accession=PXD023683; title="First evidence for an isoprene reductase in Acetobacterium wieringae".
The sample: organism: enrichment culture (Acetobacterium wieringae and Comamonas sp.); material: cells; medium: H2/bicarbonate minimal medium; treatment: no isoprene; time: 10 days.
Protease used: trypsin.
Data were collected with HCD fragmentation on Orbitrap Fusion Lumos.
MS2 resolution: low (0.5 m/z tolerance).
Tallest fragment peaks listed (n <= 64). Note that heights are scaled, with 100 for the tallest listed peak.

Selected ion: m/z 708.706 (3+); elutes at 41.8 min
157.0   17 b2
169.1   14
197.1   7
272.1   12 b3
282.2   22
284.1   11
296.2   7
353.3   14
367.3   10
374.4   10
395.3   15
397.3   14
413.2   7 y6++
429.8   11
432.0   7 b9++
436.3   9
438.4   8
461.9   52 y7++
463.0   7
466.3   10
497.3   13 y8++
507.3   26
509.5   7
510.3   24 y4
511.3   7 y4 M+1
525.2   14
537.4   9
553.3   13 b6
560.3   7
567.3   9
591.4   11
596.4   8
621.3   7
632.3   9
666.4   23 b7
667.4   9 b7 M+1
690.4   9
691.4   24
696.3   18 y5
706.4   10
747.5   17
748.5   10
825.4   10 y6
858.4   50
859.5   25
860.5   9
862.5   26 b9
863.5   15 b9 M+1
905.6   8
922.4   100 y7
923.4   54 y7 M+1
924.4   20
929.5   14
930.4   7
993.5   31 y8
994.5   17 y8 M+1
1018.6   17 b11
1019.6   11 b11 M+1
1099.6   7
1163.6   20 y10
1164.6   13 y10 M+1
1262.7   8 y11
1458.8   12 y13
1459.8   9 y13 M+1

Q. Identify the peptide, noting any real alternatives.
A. {"GVDPALLPVVGIAPEWM[+15.9949]SEK": "very strong, 99%"}

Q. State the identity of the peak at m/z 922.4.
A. m/z 922.4 corresponds to y7, i.e. the last 7 residues (PEWMSEK), charge 1+.

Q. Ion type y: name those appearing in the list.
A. y4, y5, y6, y7, y8, y10, y11 and y13.